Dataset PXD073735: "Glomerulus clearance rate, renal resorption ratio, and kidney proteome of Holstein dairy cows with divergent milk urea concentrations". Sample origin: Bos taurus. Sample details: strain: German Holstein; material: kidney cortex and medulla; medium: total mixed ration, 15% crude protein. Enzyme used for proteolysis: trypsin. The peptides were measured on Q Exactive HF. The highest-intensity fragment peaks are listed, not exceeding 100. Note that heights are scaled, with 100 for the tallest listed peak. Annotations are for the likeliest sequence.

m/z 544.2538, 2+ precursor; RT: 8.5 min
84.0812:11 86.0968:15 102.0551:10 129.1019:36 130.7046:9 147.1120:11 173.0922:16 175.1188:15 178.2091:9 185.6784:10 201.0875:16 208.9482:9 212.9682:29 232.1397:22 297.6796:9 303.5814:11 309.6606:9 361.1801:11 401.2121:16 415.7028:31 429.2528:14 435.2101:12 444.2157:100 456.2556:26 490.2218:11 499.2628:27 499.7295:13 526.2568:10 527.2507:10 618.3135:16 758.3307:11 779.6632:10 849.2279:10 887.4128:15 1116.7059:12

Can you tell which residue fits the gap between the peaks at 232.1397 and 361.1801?
The distance between the peaks is 129.0404, which fits the residue mass of glutamate (E), 129.0426.

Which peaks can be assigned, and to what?
m/z 84.0812: imm. K-NH3
m/z 102.0551: imm. E
m/z 173.0922: a2
m/z 175.1188: y1
m/z 201.0875: b2
m/z 232.1397: y2
m/z 309.6606: y5^2
m/z 361.1801: y3
m/z 415.7028: y7^2
m/z 435.2101: y8-H2O^2
m/z 444.2157: y8^2
m/z 490.2218: y4
m/z 499.7295: y9-H2O^2
m/z 618.3135: y5
m/z 887.4128: y8

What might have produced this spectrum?
AEGPDKEEGR - 0.99

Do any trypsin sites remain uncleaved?
Yes; the enzyme missed 1, after K6.

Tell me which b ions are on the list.
b2.

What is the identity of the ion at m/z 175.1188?
For m/z 175.1188, the assignment is y1: the last residue (R), charge 1+.